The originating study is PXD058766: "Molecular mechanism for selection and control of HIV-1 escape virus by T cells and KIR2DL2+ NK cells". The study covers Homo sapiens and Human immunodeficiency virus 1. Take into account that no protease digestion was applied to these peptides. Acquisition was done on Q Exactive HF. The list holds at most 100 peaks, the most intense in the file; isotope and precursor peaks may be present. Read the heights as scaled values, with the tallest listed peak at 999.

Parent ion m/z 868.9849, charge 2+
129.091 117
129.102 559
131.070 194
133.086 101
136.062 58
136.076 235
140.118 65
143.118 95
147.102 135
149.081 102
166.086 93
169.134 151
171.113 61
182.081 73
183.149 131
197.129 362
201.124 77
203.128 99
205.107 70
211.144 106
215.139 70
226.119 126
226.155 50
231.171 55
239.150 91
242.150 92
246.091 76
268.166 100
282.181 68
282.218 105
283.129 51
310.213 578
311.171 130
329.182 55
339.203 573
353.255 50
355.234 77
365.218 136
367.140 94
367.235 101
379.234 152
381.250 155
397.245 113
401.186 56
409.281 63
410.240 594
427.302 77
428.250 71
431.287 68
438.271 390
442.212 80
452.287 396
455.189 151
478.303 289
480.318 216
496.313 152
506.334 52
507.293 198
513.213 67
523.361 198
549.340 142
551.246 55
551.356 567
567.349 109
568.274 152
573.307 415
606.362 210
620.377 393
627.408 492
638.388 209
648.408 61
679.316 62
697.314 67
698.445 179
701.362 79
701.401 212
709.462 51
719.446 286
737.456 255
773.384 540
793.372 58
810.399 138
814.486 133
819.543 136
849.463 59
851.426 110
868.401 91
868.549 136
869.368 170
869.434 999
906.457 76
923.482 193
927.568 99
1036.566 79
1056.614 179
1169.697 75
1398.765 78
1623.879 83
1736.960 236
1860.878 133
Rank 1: LPQNDIEILKPVNML
Match probability: 99%
Other possibilities: none
PTMs: none
Monoisotopic mass: 1735.9542 Da
Error: +0.6 ppm
Explained intensity: 18%
Cleavages seen: 9 of 14
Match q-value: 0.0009
Organism: Homo sapiens
Fragment ions:
mz,ion
183.149,a2
211.144,b2
339.203,b3
551.246,b5-NH3
568.274,b5
573.307,y5
701.401,y6
793.372,b7-NH3
810.399,b7
814.486,y7
906.457,b8-NH3
923.482,b8
927.568,y8
1036.566,b9
1056.614,y9
1169.697,y10
1398.765,y12
1623.879,y14
1736.960,p